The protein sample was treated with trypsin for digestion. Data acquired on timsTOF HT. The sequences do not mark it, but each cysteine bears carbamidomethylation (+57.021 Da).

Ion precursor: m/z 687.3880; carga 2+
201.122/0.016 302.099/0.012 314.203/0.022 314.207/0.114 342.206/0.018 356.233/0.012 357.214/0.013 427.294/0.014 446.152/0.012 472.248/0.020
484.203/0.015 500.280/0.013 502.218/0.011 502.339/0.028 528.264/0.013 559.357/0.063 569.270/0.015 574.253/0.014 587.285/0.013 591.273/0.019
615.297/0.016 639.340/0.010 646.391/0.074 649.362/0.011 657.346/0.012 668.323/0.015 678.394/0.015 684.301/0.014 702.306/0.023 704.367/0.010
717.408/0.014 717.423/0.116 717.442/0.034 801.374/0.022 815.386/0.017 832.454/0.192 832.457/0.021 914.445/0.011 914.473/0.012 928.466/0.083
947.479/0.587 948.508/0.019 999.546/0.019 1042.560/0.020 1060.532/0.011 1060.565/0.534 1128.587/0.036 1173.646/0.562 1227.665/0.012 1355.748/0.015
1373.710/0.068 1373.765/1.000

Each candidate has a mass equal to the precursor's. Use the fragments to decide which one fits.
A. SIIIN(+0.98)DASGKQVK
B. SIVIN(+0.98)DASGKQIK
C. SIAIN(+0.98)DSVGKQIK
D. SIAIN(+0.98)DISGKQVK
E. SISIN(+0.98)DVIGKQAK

Candidate A.

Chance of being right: 99%
Fragment matches: b2 at 201.122; N(+0.98)DA internal at 302.099; b3 at 314.207; y3-NH3 at 357.214; b4 at 427.294; y4 at 502.339; y5 at 559.357; b6-H2O at 639.340; y6 at 646.391; b6 at 657.346; y7 at 717.423; y8 at 832.454; y9 at 947.479; y10-H2O at 1042.560; y10 at 1060.565; b11 at 1128.587; y11 at 1173.646; b12 at 1227.665; precursor at 1373.765